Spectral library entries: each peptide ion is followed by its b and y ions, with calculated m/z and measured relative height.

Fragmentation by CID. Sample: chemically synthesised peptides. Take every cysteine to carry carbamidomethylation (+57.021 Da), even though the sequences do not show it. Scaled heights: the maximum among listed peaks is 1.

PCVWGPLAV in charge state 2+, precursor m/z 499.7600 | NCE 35
189.123:0.176 y2+;258.091:0.063 b2+;302.207:0.066 y3+;357.159:0.674 b3+
399.260:0.193 y4+;456.282:0.918 y5+;543.238:0.776 b4+;600.260:0.187 b5+
642.361:1.000 y6+;697.313:0.054 b6+;741.429:0.013 y7+;810.397:0.585 b7+
881.434:0.984 b8+;901.460:0.028 y8+

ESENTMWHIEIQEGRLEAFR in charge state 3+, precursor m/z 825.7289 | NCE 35
318.179:0.001 y5++;322.187:0.005 y2+;346.124:0.003 b3+;393.224:0.056 y3+
396.230:0.006 y6++;424.741:0.118 y7++;460.167:0.006 b4+;489.262:0.021 y8++
508.201:0.004 b8++;522.267:0.011 y4+;553.291:0.065 y9++;561.215:0.009 b5+
609.833:0.107 y10++;629.264:0.009 b10++;635.351:0.023 y5+;674.354:0.291 y11++
685.806:0.004 b11++;692.256:0.015 b6+;730.896:0.317 y12++;799.426:0.857 y13++
814.357:0.481 b13++;848.474:0.011 y7+;878.335:0.010 b7+;892.466:1.000 y14++
920.918:0.009 b15++;957.986:0.526 y15++;977.460:0.004 b16++;977.516:0.004 y8+
1008.510:0.242 y16++;1015.394:0.026 b8+;1041.981:0.017 b17++;1065.531:0.219 y17++
1077.500:0.007 b18++;1105.575:0.003 y9+;1128.478:0.036 b9+;1130.052:0.049 y18++
1151.034:0.032 b19++;1173.568:0.021 y19++;1218.659:0.007 y10+;1257.521:0.016 b10+
1347.702:0.001 y11+;1370.604:0.007 b11+;1498.663:0.001 b12+;1627.706:0.007 b13+

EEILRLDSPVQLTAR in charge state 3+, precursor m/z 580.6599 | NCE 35
174.106:0.001 y3++;175.119:0.020 y1+;230.648:0.019 y4++;246.156:0.069 y2+
259.092:0.028 b2+;294.677:0.130 y5++;321.184:0.001 b5++;344.211:0.009 y6++
347.204:0.373 y3+;372.177:0.013 b3+;377.727:0.003 b6++;392.737:0.667 y7++
435.240:0.012 b7++;436.253:0.341 y8++;460.288:0.638 y4+;478.756:0.021 b8++
485.261:0.016 b4+;493.767:0.014 y9++;527.282:0.047 b9++;550.309:0.052 y10++
588.346:1.000 y5+;628.359:0.164 y11++;640.846:0.086 b11++;641.362:0.052 b5+
684.902:0.112 y12++;687.415:0.115 y6+;697.388:0.068 b12++;741.444:0.325 y13++
747.912:0.026 b13++;754.446:0.006 b6+;783.430:0.007 b14++;784.468:0.172 y7+
805.965:0.004 y14++;869.473:0.031 b7+;871.500:0.091 y8+;956.505:0.059 b8+
986.527:0.021 y9+;1053.557:0.001 b9+;1099.611:0.004 y10+;1152.626:0.018 b10+
1280.684:0.001 b11+

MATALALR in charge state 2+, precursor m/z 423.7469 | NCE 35
175.119:0.225 y1+;203.085:0.325 b2+;236.666:0.004 y4++;272.184:0.007 y5++
288.203:0.100 y2+;304.133:0.119 b3+;322.708:0.110 y6++;358.227:0.029 y7++
359.240:0.322 y3+;375.170:0.090 b4+;472.324:0.376 y4+;488.254:0.150 b5+
543.361:0.268 y5+;559.291:0.061 b6+;644.409:1.000 y6+;672.375:0.030 b7+
715.446:0.211 y7+

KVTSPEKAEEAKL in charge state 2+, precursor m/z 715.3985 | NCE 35
228.171:0.015 b2+;260.197:0.039 y2+;329.218:0.021 b3+;331.234:0.078 y3+
385.724:0.003 b7++;416.250:0.040 b4+;421.243:0.001 b8++;459.251:0.003 y8++
460.277:0.026 y4+;485.764:0.014 b9++;507.777:0.044 y9++;513.303:0.004 b5+
550.285:0.014 b10++;551.293:0.021 y10++;585.804:0.101 b11++;589.319:0.021 y5+
601.817:0.113 y11++;642.346:0.065 b6+;649.851:1.000 b12++;651.351:0.155 y12++
660.356:0.047 y6+;770.441:0.051 b7+;788.451:0.042 y7+;841.478:0.026 b8+
917.494:0.010 y8+;970.520:0.134 b9+;1014.547:0.156 y9+;1099.563:0.242 b10+
1101.579:0.073 y10+;1170.600:0.269 b11+;1202.626:0.145 y11+;1298.695:0.001 b12+
1301.695:0.028 y12+

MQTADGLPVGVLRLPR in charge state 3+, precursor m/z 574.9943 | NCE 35
175.119:0.002 y1+;260.106:0.107 b2+;271.182:0.001 y4++;272.172:0.003 y2+
361.154:0.034 b3+;377.258:0.001 y6++;385.256:0.001 y3+;405.769:0.004 y7++
432.191:0.010 b4+;455.303:0.004 y8++;503.830:0.060 y9++;541.357:0.005 y4+
547.218:0.053 b5+;560.372:0.022 y10++;588.882:0.131 y11++;604.240:0.002 b6+
646.396:0.163 y12++;654.441:0.001 y5+;681.914:0.287 y13++;717.324:0.015 b7+
726.406:0.006 b14++;732.438:1.000 y14++;774.932:0.002 b15++;796.468:0.059 y15++
810.531:0.002 y7+;814.376:0.002 b8+;1006.652:0.001 y9+;1069.535:0.001 b11+
1176.758:0.001 y11+

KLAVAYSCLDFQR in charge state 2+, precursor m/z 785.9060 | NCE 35
242.186:0.030 b2+;303.178:0.027 y2+;313.223:0.054 b3+;367.216:0.025 b7++
412.292:0.165 b4+;419.697:0.012 y6++;447.231:0.008 b8++;450.246:0.432 y3+
463.213:0.001 y7++;483.329:0.183 b5+;503.773:0.005 b9++;544.745:0.017 y8++
561.287:0.008 b10++;565.273:0.181 y4+;580.264:0.012 y9++;629.798:0.031 y10++
634.821:0.014 b11++;646.392:0.247 b6+;665.316:0.013 y11++;678.357:0.117 y5+
721.858:0.051 y12++;733.424:0.103 b7+;838.388:0.260 y6+;893.455:0.048 b8+
925.420:0.777 y7+;1006.539:0.097 b9+;1088.483:0.942 y8+;1121.566:0.417 b10+
1159.520:1.000 y9+;1258.589:0.314 y10+;1268.634:0.042 b11+;1329.626:0.415 y11+
1396.693:0.055 b12+;1442.710:0.169 y12+

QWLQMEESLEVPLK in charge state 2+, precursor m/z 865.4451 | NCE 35
260.197:0.009 y2+;315.145:0.067 b2+;357.250:1.000 y3+;393.242:0.012 y7++
428.229:0.190 b3+;456.318:0.646 y4+;522.285:0.024 y9++;556.288:0.118 b4+
585.361:0.332 y5+;651.834:0.090 y11++;687.328:0.209 b5+;698.445:0.222 y6+
708.376:0.226 y12++;785.477:0.379 y7+;801.416:0.358 y13++;816.371:0.126 b6+
914.519:0.413 y8+;945.413:0.132 b7+;1032.446:0.097 b8+;1043.562:0.578 y9+
1145.530:0.067 b9+;1174.602:0.705 y10+;1274.572:0.341 b10+;1302.661:0.282 y11+
1373.641:0.667 b11+;1415.745:0.401 y12+;1470.693:0.026 b12+;1583.777:0.088 b13+
1601.824:0.021 y13+

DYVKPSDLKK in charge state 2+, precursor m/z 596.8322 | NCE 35
275.208:0.045 y2+;279.098:0.265 b2+;302.160:0.013 b5++;344.205:0.021 y6++
378.166:0.105 b3+;388.292:0.288 y3+;403.190:0.015 b7++;408.253:0.084 y7++
457.787:0.130 y8++;503.319:0.045 y4+;506.261:0.053 b4+;523.779:0.106 b9++
539.319:0.540 y9++;590.351:0.022 y5+;603.314:0.019 b5+;687.404:1.000 y6+
690.346:0.103 b6+;805.373:0.486 b7+;815.499:0.360 y7+;914.567:0.112 y8+
918.457:0.231 b8+;1046.552:0.325 b9+;1077.630:0.004 y9+

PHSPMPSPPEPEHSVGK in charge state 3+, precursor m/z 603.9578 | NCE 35
204.134:0.021 y2+;210.106:0.002 b4++;235.119:0.349 b2+;264.150:0.011 y5++
275.626:0.004 b5++;303.203:0.007 y3+;322.151:0.062 b3+;324.152:0.056 b6++
367.668:0.046 b7++;377.198:0.137 y7++;390.235:0.024 y4+;416.195:0.067 b8++
419.204:0.015 b4+;441.719:0.013 y8++;490.246:0.106 y9++;527.294:0.043 y5+
529.242:0.208 b10++;538.772:1.000 y10++;550.244:0.108 b5+;577.769:0.050 b11++
582.288:0.149 y11++;630.815:0.195 y12++;647.297:0.036 b6+;656.336:0.024 y6+
696.335:0.033 y13++;710.819:0.026 b13++;734.329:0.224 b7+;744.861:0.333 y14++
753.389:0.242 y7+;754.335:0.110 b14++;788.377:0.677 y15++;803.870:0.041 b15++
831.382:0.025 b8+;832.380:0.042 b16++;856.907:0.011 y16++;882.432:0.032 y8+
979.484:0.241 y9+;1057.477:0.044 b10+;1076.537:0.051 y10+;1163.569:0.003 y11+
1260.622:0.007 y12+

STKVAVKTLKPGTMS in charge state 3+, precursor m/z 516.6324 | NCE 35
159.095:0.015 b3++;189.087:0.085 b2+;237.090:0.096 y2+;244.147:0.020 b5++
317.182:0.040 b3+;338.138:0.027 y3+;357.729:0.144 b7++;367.199:0.097 y7++
395.159:0.044 y4+;416.250:0.199 b4+;417.723:0.215 y8++;464.795:0.302 b9++
481.771:0.591 y9++;487.287:0.316 b5+;492.212:0.550 y5+;528.842:0.175 b10++
531.305:0.028 y10++;566.823:0.108 y11++;577.369:0.031 b11++;586.356:0.921 b6+
605.880:0.064 b12++;616.358:0.577 y12++;620.307:0.579 y6+;656.403:0.178 b13++
680.405:1.000 y13++;714.451:0.811 b7+;721.924:0.948 b14++;730.929:0.097 y14++
733.391:0.662 y7+;815.499:0.030 b8+;834.439:0.630 y8+;928.583:0.099 b9+
962.534:0.027 y9+;1056.678:0.006 b10+;1061.602:0.003 y10+;1132.639:0.001 y11+
1153.730:0.001 b11+;1210.752:0.001 b12+

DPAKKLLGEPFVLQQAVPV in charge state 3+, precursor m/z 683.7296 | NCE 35
213.087:0.001 b2+;215.139:0.066 y2+;284.124:0.001 b3+;314.207:0.001 y3+
327.203:0.001 b6++;383.745:0.001 b7++;385.245:0.001 y4+;412.219:0.001 b4+
412.255:0.001 b8++;476.777:0.001 b9++;513.303:0.001 y5+;525.303:0.001 b10++
540.314:0.001 b5+;598.837:0.001 b11++;641.362:0.001 y6+;648.372:0.005 b12++
653.398:0.001 b6+;704.914:0.003 b13++;754.446:0.001 y7+;766.482:0.001 b7+
768.943:0.003 b14++;819.485:0.001 y15++;823.504:0.001 b8+;832.972:0.004 b15++
853.514:0.001 y8+;868.491:0.021 b16++;883.532:0.001 y16++;918.025:1.000 b17++
919.051:0.318 y17++;952.546:0.001 b9+;1049.599:0.001 b10+;1097.635:0.001 y10+
1283.699:0.001 y12+;1295.736:0.001 b12+;1408.820:0.001 b13+

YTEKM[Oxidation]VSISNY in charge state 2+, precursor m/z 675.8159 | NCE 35
265.118:0.054 b2+;296.124:0.149 y2+;335.149:0.009 b5++;383.156:0.407 y3+
394.161:0.026 b3+;428.199:0.026 b7++;479.239:0.037 y8++;484.742:0.073 b8++
496.240:0.313 y4+;522.256:0.045 b4+;528.258:0.150 b9++;583.272:0.267 y5+
585.279:0.446 b10++;594.284:0.158 y10++;669.291:0.027 b5+;682.341:0.010 y6+
768.360:0.483 b6+;829.376:0.044 y7+;855.392:0.182 b7+;957.471:0.048 y8+
968.476:1.000 b8+;1055.508:0.260 b9+;1086.514:0.078 y9+;1169.551:0.048 b10+
1187.561:0.014 y10+

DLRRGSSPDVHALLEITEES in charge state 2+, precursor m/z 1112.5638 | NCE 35
364.135:0.004 y3+;385.219:0.004 b3+;465.183:0.003 y4+;541.320:0.018 b4+
542.281:0.008 b10++;571.290:0.008 y10++;578.267:0.005 y5+;598.342:0.007 b5+
610.810:0.006 b11++;646.329:0.022 b12++;678.338:0.005 y12++;685.374:0.016 b6+
702.871:0.024 b13++;707.309:0.010 y6+;759.413:0.027 b14++;770.380:0.007 y14++
772.406:0.015 b7+;820.393:0.013 y7+;823.934:0.164 b15++;842.407:0.011 y16++
869.459:0.070 b8+;880.476:0.045 b16++;920.458:0.024 y17++;931.000:0.031 b17++
933.478:0.020 y8+;984.486:0.260 b9+;995.521:0.178 b18++;998.508:0.026 y18++
1004.515:0.024 y9+;1055.050:1.000 y19++;1060.043:0.321 b19++;1083.554:0.029 b10+